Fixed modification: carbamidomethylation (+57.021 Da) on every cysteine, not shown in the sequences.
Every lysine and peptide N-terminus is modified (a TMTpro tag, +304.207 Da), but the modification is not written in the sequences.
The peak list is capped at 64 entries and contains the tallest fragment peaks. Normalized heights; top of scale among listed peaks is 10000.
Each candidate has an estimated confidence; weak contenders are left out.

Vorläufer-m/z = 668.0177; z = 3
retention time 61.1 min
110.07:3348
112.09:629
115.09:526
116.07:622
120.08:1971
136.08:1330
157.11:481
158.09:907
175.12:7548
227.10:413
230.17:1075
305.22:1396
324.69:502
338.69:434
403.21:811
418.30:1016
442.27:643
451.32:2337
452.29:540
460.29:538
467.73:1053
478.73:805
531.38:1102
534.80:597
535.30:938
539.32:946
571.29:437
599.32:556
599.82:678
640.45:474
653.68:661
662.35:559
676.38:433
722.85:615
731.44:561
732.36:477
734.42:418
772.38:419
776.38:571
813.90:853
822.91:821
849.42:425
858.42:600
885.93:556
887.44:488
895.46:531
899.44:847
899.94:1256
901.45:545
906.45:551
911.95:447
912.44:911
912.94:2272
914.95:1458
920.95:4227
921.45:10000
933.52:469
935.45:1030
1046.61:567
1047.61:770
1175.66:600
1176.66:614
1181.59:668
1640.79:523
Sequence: FSHEEIAMATVTALR with a sodium ion in place of a proton (+21.982 Da); the site is not settled
Assignment confidence: fairly high, 90%
Other candidates: -
Protein: Fructose-bisphosphate aldolase A (ALDOA, P04075); Position in protein: 244-258; Taxon: Homo sapiens
Labelled peaks: {"immonium H": 110.07, "immonium R-NH3": 112.09, "immonium F": 120.08, "y(1)-H2O": 157.11, "y(1)-NH3": 158.09, "y(1)": 175.12, "whole tag": 305.22, "b(3)++": 338.69, "b(4)++": 403.21, "y(4)-H2O": 442.27, "b(1)": 452.29, "y(4)": 460.29, "b(5)++": 478.73, "b(2)": 539.32, "y(11)++": 599.32, "y(11)++ 13C": 599.82, "prec-NH3+++": 662.35, "b(3)": 676.38, "y(7)": 731.44, "y(13)++": 732.36, "y(9)": 933.52, "y(10)": 1046.61}

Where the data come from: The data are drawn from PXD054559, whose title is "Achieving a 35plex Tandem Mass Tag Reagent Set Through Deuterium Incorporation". Material from Homo sapiens was analysed. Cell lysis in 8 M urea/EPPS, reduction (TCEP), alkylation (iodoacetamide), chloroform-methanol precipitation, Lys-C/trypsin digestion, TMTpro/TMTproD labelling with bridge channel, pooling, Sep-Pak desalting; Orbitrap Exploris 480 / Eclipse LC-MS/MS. Recorded for this sample: material: cells. Proteins were digested with trypsin. Peptides were fragmented with HCD.